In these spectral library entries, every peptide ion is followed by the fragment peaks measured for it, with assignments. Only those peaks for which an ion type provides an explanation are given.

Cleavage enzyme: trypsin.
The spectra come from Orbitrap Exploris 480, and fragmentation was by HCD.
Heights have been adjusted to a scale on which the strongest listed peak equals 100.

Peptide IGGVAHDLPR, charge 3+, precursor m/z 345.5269
```
• 110.071|24 (imm H)
• 143.118|30 (a2)
• 175.119|100 (y1)
• 319.175|64 (y5++)
• 354.693|51 (y6++)
• 385.256|35 (y3)
• 432.737|21 (y8++)
• 461.249|79 (y9++)
• 500.283|46 (y4)
• 637.341|48 (y5)
• 708.379|44 (y6)
```
Estimated confidence: 0.90